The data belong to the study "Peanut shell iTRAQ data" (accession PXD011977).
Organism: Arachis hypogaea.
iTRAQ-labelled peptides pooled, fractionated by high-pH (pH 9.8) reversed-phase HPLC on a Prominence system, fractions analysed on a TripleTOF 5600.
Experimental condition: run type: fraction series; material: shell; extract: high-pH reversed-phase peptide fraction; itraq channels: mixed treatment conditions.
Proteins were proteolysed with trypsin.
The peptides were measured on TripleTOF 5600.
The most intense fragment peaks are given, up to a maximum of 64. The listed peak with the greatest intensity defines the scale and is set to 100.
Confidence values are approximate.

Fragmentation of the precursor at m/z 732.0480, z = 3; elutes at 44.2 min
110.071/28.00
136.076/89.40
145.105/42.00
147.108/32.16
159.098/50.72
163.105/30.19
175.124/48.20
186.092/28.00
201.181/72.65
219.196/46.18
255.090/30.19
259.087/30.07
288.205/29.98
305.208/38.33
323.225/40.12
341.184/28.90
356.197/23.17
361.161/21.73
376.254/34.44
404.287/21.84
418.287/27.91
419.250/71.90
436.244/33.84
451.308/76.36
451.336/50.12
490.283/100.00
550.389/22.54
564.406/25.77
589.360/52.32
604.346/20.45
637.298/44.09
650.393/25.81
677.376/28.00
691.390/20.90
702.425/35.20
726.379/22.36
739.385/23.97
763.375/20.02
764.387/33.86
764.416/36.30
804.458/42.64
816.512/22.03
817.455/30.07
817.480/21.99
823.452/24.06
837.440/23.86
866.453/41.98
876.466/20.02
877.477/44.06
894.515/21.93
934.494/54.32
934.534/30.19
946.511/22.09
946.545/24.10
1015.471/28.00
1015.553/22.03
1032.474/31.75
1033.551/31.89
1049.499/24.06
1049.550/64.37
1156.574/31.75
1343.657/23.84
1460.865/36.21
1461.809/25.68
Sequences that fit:
1. [+304.2054]-ANVLDESLNGLSFQINR	fairly confident
PTMs: an iTRAQ 8-plex tag on the N-terminus
Calculated monoisotopic mass: 2193.1696 Da
Precursor error: -21.6 ppm
Peak labels: 677.376 is y5+, 764.416 is y6+, 877.477 is y7+, 934.494 is y8+, 376.254 is b1+, 490.283 is b2+, 589.360 is b3+, 817.480 is b5+, 946.511 is b6+, 1033.551 is b7+, 1015.553 is b7-H2O+, 726.379 is p-NH3+++